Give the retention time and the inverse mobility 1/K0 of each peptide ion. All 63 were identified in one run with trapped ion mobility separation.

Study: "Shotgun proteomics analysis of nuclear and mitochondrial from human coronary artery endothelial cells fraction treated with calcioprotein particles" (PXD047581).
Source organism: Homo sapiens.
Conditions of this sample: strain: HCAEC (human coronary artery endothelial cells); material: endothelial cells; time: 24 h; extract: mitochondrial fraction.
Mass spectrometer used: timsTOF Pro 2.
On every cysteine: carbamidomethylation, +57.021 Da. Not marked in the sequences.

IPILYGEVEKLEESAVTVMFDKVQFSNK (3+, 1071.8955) RT 52.8 min; 1/K0 = 1.264
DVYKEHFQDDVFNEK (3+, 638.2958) RT 22.5 min; 1/K0 = 0.843
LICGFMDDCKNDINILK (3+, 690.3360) RT 38.7 min; 1/K0 = 0.875
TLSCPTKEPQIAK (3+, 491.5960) RT 12.3 min; 1/K0 = 0.725
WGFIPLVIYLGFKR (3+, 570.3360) RT 52.7 min; 1/K0 = 0.904
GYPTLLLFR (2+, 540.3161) RT 43.9 min; 1/K0 = 0.880
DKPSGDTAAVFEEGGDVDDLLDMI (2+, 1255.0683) RT 52.9 min; 1/K0 = 1.284
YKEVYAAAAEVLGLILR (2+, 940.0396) RT 52.5 min; 1/K0 = 1.154
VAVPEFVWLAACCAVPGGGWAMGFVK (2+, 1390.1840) RT 53.6 min; 1/K0 = 1.366
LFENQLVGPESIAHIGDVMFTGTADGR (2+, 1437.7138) RT 50.4 min; 1/K0 = 1.373
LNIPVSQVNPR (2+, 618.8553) RT 24.9 min; 1/K0 = 0.937
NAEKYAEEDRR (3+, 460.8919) RT 7.0 min; 1/K0 = 0.746
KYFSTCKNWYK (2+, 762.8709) RT 17.4 min; 1/K0 = 0.997
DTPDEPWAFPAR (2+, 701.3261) RT 34.3 min; 1/K0 = 0.933
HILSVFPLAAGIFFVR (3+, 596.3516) RT 52.7 min; 1/K0 = 0.938
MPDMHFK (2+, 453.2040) RT 15.1 min; 1/K0 = 0.783
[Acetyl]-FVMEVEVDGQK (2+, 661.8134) RT 43.2 min; 1/K0 = 0.946
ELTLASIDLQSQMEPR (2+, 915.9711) RT 42.3 min; 1/K0 = 1.105
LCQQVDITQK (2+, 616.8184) RT 13.6 min; 1/K0 = 0.910
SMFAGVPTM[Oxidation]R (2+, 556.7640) RT 21.5 min; 1/K0 = 0.851
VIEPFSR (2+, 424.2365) RT 18.3 min; 1/K0 = 0.771
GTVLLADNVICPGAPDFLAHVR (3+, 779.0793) RT 46.2 min; 1/K0 = 1.022
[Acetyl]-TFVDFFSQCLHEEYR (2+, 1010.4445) RT 51.2 min; 1/K0 = 1.205
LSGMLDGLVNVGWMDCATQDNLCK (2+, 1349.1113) RT 50.8 min; 1/K0 = 1.377
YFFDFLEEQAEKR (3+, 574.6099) RT 43.5 min; 1/K0 = 0.858
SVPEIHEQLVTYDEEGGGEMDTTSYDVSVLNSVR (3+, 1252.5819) RT 43.2 min; 1/K0 = 1.122
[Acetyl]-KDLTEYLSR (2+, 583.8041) RT 26.7 min; 1/K0 = 0.879
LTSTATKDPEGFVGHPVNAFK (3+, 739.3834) RT 23.8 min; 1/K0 = 0.982
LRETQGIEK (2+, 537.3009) RT 7.6 min; 1/K0 = 0.873
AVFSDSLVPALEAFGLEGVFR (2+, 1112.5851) RT 54.2 min; 1/K0 = 1.236
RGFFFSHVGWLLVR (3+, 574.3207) RT 43.8 min; 1/K0 = 0.861
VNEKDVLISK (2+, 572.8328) RT 12.4 min; 1/K0 = 0.896
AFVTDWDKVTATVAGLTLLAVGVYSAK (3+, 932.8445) RT 54.5 min; 1/K0 = 1.199
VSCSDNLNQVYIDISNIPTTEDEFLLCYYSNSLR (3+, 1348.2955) RT 53.3 min; 1/K0 = 1.220
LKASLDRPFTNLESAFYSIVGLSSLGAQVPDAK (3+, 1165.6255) RT 52.3 min; 1/K0 = 1.138
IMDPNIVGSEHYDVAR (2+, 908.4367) RT 25.8 min; 1/K0 = 1.091
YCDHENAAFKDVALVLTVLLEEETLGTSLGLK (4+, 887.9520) RT 54.5 min; 1/K0 = 0.937
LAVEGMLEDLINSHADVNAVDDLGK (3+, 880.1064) RT 51.0 min; 1/K0 = 0.946
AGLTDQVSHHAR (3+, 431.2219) RT 8.2 min; 1/K0 = 0.732
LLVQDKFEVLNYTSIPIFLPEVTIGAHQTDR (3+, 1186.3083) RT 51.7 min; 1/K0 = 1.168
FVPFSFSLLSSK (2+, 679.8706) RT 49.0 min; 1/K0 = 0.952
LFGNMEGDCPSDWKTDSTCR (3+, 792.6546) RT 27.0 min; 1/K0 = 0.916
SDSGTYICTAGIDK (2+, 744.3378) RT 19.9 min; 1/K0 = 0.966
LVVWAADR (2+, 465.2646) RT 23.0 min; 1/K0 = 0.799
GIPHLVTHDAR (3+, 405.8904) RT 10.8 min; 1/K0 = 0.748
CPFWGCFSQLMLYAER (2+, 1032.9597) RT 51.8 min; 1/K0 = 1.192
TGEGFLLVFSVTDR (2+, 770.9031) RT 49.4 min; 1/K0 = 1.030
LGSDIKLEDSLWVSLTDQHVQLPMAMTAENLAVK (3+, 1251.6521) RT 51.2 min; 1/K0 = 1.224
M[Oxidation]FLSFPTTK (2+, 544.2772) RT 31.1 min; 1/K0 = 0.856
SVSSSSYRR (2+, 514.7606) RT 6.7 min; 1/K0 = 0.824
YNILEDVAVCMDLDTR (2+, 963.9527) RT 49.7 min; 1/K0 = 1.145
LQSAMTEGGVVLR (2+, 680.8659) RT 24.5 min; 1/K0 = 0.947
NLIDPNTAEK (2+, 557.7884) RT 15.2 min; 1/K0 = 0.849
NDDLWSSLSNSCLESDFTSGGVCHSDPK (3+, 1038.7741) RT 43.6 min; 1/K0 = 1.041
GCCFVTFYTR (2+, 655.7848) RT 30.0 min; 1/K0 = 0.926
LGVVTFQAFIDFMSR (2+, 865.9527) RT 53.5 min; 1/K0 = 1.099
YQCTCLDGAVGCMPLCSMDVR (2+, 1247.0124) RT 40.5 min; 1/K0 = 1.263
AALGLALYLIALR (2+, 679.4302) RT 52.6 min; 1/K0 = 1.020
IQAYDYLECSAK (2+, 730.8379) RT 25.3 min; 1/K0 = 1.028
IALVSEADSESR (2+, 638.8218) RT 18.5 min; 1/K0 = 0.919
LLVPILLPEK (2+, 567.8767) RT 46.7 min; 1/K0 = 0.884
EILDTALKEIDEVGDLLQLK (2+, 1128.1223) RT 53.6 min; 1/K0 = 1.280
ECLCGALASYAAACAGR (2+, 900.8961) RT 34.0 min; 1/K0 = 1.074